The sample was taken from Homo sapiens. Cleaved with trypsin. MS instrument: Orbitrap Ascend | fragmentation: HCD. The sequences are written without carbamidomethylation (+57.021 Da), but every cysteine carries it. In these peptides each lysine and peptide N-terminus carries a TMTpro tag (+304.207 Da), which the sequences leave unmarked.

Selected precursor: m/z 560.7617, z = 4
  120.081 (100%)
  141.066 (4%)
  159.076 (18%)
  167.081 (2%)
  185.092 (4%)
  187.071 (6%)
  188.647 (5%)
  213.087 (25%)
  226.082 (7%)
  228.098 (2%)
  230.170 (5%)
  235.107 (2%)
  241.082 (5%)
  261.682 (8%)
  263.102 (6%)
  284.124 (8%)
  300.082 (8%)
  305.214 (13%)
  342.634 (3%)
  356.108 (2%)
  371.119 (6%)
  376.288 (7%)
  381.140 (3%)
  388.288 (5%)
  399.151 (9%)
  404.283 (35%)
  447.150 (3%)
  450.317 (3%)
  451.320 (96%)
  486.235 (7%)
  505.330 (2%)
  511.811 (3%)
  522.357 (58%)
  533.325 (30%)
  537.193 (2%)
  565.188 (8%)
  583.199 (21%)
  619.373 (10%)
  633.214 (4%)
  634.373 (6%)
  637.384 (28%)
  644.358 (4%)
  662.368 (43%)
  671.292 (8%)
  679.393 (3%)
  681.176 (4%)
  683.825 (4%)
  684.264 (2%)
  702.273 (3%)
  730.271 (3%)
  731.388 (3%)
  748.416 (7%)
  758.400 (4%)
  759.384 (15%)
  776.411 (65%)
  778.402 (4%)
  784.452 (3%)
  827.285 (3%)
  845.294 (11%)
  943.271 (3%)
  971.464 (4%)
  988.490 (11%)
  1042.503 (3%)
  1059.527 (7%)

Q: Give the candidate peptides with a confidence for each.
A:
#1 VEENPDADS[Phospho]DFDAK: 99%

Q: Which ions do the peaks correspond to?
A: 451.320 = y1, 522.357 = y2, 261.682 = y2++, 637.384 = y3, 784.452 = y4, 404.283 = b1, 533.325 = b2, 662.368 = b3, 776.411 = b4, 988.490 = b6, 1059.527 = b7, 619.373 = y3-H2O, 683.825 = y10-H3PO4++, 644.358 = b3-H2O, 758.400 = b4-H2O, 759.384 = b4-NH3, 971.464 = b6-NH3, 1042.503 = b7-NH3, 376.288 = a1, 505.330 = a2, 634.373 = a3, 748.416 = a4, 159.076 = internal DA-CO, 185.092 = internal PD-CO, 187.071 = internal DA, 213.087 = internal PD, 235.107 = internal DF-CO, 263.102 = internal DF, 284.124 = internal PDA, 399.151 = internal PDAD, 681.176 = internal PDADS[Phospho]D, 120.081 = F immonium, 305.214 = cleaved tag

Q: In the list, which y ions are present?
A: y1, y2, y3 and y4.

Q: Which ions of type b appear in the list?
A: b1, b2, b3, b4, b6 and b7.

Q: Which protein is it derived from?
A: Nuclear speckle splicing regulatory protein 1 (NSRP1, Q9H0G5), residues 240 to 253.